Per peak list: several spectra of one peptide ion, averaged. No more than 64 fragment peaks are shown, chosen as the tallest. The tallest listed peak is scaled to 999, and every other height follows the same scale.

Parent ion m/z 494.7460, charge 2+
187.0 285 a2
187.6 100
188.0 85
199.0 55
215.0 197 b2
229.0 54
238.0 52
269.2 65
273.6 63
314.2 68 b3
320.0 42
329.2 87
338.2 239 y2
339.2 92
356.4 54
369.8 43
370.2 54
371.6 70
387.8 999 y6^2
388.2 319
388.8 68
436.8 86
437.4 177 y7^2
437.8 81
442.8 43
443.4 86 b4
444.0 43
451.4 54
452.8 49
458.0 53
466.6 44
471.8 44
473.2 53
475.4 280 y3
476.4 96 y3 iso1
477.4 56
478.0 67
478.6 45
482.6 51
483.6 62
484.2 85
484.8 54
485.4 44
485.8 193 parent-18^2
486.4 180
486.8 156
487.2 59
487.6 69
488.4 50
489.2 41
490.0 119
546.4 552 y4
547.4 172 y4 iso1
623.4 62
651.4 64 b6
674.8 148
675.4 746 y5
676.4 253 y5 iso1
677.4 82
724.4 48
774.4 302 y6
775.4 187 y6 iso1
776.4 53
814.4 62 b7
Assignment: DVVEAHYR
Confidence in the match: 99%
PTMs: none | Formula: C43H65N13O14 | Cleavages seen: 7 of 7 | Order not fixed by the main ion series: none

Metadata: Organism of origin: Danio rerio. Precursors were fragmented using CID. Low-resolution MS/MS; allow 0.5 m/z on fragment masses.